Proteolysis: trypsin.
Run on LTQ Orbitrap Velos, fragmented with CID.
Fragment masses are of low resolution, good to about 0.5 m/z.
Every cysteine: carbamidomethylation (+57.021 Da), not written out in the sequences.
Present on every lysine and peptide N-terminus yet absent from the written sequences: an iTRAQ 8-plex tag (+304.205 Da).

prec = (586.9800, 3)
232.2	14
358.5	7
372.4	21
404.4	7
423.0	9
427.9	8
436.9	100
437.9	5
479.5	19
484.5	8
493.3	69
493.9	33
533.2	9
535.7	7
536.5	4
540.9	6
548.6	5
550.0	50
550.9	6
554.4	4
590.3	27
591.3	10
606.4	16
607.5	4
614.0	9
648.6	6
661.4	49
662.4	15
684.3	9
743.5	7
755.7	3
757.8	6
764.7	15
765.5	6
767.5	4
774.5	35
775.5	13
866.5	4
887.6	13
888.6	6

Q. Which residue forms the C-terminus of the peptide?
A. Arginine, R.

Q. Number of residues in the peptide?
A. Number of residues: 14.

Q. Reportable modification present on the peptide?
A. No reportable modification.

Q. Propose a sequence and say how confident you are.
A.
* VSDHEILAGSVDGR, 99%

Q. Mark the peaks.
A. 232.2 (y2), 372.4 (b4^2), 404.4 (b1), 427.9 (b5-H2O^2), 436.9 (b5^2), 493.3 (b6^2), 533.2 (y5), 540.9 (b7-H2O^2), 550.0 (b7^2), 590.3 (y6), 591.3 (y6 iso1), 606.4 (b3), 607.5 (b3 iso1), 614.0 (b9^2), 661.4 (y7), 662.4 (y7 iso1), 743.5 (b4), 764.7 (b12^2), 774.5 (y8), 775.5 (y8 iso1), 887.6 (y9), 888.6 (y9 iso1)

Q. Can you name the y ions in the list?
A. y2, y5, y6, y7, y8 and y9.

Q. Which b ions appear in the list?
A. b1, b3, b4, b5, b6, b7, b9 and b12.